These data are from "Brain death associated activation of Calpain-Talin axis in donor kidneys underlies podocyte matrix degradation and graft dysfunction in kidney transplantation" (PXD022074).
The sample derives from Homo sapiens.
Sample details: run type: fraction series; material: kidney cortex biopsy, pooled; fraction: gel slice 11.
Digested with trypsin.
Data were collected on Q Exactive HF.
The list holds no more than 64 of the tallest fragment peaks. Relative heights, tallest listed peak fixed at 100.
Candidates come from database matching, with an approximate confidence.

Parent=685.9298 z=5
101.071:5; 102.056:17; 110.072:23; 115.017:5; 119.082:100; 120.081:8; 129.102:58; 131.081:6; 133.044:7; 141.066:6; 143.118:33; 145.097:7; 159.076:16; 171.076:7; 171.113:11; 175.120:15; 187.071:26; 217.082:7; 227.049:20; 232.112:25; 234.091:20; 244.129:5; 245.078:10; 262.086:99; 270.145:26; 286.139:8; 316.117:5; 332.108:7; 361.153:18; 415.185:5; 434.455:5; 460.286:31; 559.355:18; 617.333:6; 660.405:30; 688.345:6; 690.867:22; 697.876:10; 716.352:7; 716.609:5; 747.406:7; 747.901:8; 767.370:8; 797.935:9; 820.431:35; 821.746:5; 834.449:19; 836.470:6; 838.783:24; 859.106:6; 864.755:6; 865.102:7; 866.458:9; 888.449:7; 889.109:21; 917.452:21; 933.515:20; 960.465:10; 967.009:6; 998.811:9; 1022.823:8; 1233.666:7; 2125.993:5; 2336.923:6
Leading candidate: TC[Carbamidomethyl]VADESAENC[Propionamide]DKSLHTLFGDKLC[Carbamidomethyl]TVATLR
Est. probability: 60%
Observed mass: 3424.613 Da
Marked peaks: E immonium 102.056 | H immonium 110.072 | F immonium 120.081 | internal SA-CO 131.081 | C(cam) immonium 133.044 | internal SA-H2O 141.066 | internal VA-CO 143.118 | internal SA 159.076 | internal VA 171.113 | y1+ 175.120 | internal AD 187.071 | internal ES 217.082 | a2+ 234.091 | internal DK 244.129 | internal DE 245.078 | b2+ 262.086 | internal VAD 286.139 | internal DES 332.108 | b3+ 361.153 | y4+ 460.286 | y5+ 559.355 | y11++ 617.333 | y6+ 660.405 | y12++ 690.867 | y13++ 747.406 | y13++ 13C 747.901 | y14++ 797.935 | y7+ 820.431 | y21+++ 821.746 | y22+++ 864.755 | y15++ 866.458 | y23+++ 888.449 | y24+++ 917.452 | y8+ 933.515 | y25+++ 960.465 | y26+++ 998.811 | y11+ 1233.666